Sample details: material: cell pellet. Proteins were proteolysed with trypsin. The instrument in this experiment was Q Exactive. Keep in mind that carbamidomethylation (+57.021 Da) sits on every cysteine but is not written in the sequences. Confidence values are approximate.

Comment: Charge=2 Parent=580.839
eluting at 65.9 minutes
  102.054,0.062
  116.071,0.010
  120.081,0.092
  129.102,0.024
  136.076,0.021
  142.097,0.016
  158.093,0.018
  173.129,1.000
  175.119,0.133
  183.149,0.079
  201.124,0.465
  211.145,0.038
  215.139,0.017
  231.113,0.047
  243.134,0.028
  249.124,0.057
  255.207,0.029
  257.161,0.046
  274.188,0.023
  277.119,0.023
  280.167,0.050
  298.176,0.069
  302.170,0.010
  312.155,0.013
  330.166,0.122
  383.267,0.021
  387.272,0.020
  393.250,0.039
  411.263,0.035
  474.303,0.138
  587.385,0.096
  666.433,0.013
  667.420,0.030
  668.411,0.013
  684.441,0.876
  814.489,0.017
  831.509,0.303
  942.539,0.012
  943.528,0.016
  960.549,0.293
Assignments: 175.119 y1 +R | 274.188 y2 +V | 387.272 y3 +I | 474.303 y4 +S | 587.385 y5 +L | 684.441 y6 +P | 831.509 y7 +F | 960.549 y8 +E | 201.124 b2 +SL | 330.166 b3 +E | 158.093 y1-NH3 | 257.161 y2-NH3 | 666.433 y6-H2O | 667.420 y6-NH3 | 814.489 y7-NH3 | 942.539 y8-H2O | 943.528 y8-NH3 | 312.155 b3-H2O | 173.129 a2 | 302.170 a3 | 183.149 int. PL-CO | 211.145 int. PL | 215.139 int. LE-CO | 243.134 int. LE | 249.124 int. EF-CO | 277.119 int. EF | 280.167 int. PLS-H2O | 298.176 int. PLS | 411.263 int. PLSI | 102.054 imm. E | 120.081 imm. F
Interpretation: SLEFPLSIVR
Probability: 0.99
Modifications: none
Monoisotopic mass: 1159.6601 Da
Intensity explained: 95%
Cleavages seen: 8 of 9
Neutral mass: 1159.663 Da
Order taken from the database: S1-L2